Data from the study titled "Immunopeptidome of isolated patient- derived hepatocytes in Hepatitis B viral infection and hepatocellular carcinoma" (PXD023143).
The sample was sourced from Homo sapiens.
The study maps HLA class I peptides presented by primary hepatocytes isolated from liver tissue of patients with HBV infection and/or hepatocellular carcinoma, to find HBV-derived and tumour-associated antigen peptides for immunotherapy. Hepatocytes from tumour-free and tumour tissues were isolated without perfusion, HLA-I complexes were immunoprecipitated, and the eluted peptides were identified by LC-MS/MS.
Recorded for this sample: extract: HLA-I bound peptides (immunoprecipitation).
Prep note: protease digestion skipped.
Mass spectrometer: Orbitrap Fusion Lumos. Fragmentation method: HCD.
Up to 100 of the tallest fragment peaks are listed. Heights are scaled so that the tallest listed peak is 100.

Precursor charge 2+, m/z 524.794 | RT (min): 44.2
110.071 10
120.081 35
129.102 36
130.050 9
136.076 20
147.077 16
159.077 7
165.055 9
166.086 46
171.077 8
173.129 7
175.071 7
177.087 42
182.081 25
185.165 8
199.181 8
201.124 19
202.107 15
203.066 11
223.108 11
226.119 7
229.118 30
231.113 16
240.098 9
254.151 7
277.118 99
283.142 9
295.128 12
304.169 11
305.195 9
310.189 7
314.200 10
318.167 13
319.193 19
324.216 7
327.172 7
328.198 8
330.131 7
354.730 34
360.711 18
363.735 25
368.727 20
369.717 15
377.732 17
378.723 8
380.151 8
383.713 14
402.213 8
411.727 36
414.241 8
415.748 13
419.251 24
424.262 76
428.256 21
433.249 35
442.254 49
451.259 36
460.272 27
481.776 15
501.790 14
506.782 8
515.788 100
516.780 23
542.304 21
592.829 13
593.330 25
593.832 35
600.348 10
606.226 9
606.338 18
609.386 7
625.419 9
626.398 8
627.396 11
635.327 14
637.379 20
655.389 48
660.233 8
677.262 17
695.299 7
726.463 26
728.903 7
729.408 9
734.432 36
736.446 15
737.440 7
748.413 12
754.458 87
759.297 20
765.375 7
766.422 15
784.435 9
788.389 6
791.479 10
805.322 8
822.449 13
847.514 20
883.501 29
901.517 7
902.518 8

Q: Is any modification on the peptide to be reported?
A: No modification to report.

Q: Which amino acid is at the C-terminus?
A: Phenylalanine (F).

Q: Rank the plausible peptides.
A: EQRKIVEF (99%)

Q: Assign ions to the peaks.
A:
166.086,y1 +F
295.128,y2 +E
791.479,y6
460.272,y7^2 +Q
542.304,b4
655.389,b5 +I
328.198,b5^2
754.458,b6 +V
377.732,b6^2
883.501,b7 +E
442.254,b7^2
277.118,y2-H2O
902.518,y7-NH3
240.098,b2-H2O
637.379,b5-H2O
319.193,b5-H2O^2
736.446,b6-H2O
368.727,b6-H2O^2
433.249,b7-H2O^2
627.396,a5
726.463,a6
515.788,precursor-H2O^2
120.081,imm. F
Likely interfering peptide: SDLKRINGF, 2+, precursor 525.29. Ions: b2 203.066, y2 223.108, b5 600.348, y5 606.338, y6 734.432, y7 847.514